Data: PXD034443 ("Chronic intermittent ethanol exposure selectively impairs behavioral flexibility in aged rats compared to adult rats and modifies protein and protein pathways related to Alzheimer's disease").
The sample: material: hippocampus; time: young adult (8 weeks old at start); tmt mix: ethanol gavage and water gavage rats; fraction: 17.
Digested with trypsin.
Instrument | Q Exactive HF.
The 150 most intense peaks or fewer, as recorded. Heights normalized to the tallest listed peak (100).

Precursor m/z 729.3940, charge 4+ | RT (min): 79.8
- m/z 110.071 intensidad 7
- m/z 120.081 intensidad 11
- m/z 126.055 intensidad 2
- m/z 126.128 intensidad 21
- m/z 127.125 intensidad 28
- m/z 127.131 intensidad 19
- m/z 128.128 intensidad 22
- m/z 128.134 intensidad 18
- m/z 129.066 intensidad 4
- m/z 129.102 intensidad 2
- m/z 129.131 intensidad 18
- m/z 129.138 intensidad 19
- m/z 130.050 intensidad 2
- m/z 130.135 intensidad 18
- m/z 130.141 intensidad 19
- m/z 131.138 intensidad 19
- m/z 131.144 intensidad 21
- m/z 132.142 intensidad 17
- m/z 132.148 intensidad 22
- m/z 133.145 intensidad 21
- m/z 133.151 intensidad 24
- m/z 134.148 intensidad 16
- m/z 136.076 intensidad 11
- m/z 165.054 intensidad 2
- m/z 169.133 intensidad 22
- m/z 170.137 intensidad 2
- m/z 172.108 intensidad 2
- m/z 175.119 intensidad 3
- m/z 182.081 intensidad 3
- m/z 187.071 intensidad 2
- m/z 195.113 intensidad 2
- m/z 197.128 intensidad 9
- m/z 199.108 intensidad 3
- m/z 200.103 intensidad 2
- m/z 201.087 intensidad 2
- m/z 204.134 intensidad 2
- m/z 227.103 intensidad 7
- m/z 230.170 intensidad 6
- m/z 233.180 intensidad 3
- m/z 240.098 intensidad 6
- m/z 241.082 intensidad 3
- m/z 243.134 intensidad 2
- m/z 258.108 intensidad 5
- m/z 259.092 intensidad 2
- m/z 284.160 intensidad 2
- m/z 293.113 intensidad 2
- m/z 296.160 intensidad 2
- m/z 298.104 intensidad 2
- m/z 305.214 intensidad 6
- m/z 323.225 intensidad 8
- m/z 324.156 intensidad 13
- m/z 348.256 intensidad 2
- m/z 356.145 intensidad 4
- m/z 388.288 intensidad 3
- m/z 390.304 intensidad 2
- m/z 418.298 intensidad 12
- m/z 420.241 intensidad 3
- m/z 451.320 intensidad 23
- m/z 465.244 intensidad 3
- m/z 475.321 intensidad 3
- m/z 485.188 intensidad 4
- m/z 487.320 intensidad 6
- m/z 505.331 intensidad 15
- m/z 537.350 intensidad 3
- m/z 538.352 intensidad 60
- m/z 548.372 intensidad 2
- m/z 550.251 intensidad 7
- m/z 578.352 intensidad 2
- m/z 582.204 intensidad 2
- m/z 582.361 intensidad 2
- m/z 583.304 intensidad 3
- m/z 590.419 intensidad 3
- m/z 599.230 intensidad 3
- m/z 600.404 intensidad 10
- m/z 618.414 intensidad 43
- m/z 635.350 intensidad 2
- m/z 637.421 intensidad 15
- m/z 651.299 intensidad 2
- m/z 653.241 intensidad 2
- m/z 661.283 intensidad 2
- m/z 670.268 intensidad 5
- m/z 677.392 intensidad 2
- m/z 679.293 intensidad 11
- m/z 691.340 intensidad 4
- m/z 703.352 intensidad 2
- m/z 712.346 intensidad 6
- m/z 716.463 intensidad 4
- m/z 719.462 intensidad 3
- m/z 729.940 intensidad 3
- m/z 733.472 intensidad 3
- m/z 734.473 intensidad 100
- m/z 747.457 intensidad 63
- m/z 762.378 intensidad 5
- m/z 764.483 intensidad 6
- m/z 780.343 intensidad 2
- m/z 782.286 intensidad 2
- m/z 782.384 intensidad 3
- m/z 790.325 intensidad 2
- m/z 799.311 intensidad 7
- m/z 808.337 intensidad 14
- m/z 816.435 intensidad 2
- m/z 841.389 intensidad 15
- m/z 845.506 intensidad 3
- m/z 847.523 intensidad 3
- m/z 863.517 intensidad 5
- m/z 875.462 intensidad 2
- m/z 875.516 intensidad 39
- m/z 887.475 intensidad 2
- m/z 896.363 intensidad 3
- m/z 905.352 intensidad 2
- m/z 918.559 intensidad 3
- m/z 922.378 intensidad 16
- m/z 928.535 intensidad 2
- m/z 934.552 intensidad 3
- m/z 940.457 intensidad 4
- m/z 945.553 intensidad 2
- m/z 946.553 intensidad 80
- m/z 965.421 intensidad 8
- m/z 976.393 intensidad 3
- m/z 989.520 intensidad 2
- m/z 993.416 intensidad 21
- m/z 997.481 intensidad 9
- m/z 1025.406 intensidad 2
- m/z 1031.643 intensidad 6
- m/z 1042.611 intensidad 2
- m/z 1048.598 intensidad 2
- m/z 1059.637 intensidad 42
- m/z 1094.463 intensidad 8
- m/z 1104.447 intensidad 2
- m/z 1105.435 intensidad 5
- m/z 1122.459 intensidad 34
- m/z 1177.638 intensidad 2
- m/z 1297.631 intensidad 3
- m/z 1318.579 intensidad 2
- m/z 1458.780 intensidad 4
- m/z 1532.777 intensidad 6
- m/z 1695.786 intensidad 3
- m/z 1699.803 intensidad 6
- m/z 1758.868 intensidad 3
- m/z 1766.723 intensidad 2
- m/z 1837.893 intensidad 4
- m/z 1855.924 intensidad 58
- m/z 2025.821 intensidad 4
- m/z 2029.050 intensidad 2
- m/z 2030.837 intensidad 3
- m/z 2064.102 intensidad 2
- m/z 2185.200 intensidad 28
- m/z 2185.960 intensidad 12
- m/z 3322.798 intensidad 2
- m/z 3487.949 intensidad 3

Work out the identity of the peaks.
451.320 → y1 +K[TMTpro]
538.352 → y2 +S
637.421 → y3 +V
734.473 → y4 +P
863.517 → y5 +E
934.552 → y6 +A
1048.598 → y7 +N
1177.638 → y8 +E
1532.777 → y11 +PEE
1758.868 → y13 +PE
1855.924 → y14 +P
418.298 → b1 +[TMTpro]-L
505.331 → b2 +S
618.414 → b3 +L
747.457 → b4 +E
875.516 → b5 +Q
946.553 → b6 +A
1059.637 → b7 +L
716.463 → y4-H2O
845.506 → y5-H2O
487.320 → b2-H2O
600.404 → b3-H2O
928.535 → b6-H2O
1042.611 → b7-NH3
390.304 → a1
590.419 → a3
719.462 → a4
847.523 → a5
918.559 → a6
1031.643 → a7
169.133 → internal PV-CO
172.108 → internal QA-CO
195.113 → internal PP
197.128 → internal PV
199.108 → internal PE-CO
200.103 → internal QA
201.087 → internal AE
227.103 → internal PE
240.098 → internal EQ-H2O
241.082 → internal EE-H2O
243.134 → internal LE
258.108 → internal EQ
259.092 → internal EE
284.160 → internal PVS
324.156 → internal PPE
356.145 → internal EPE
485.188 → internal EPEE
550.251 → internal PPEPE
599.230 → internal PEEEN
670.268 → internal PEEENA
679.293 → internal PPEPEE
305.214 → tag ion
126.128 → tag reporter
127.125 → tag reporter
127.131 → tag reporter
128.128 → tag reporter
128.134 → tag reporter
129.131 → tag reporter
129.138 → tag reporter
130.135 → tag reporter
130.141 → tag reporter
131.138 → tag reporter
131.144 → tag reporter
132.142 → tag reporter
132.148 → tag reporter
133.145 → tag reporter
133.151 → tag reporter
134.148 → tag reporter
170.137 → internal PV-CO iso1

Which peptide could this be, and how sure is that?
[TMTpro]-LSLEQALPPEPEEENAEPVSK[TMTpro] 99%
Likely interfering peptide: [TMTpro]-AVC[Carbamidomethyl]M[Oxidation]LSNTTAIAEAWAR/3 at m/z 729.04, with y1 175.119, b2 475.321, b3 635.350, y6 703.352, b4 782.384, y7 816.435, y8 887.475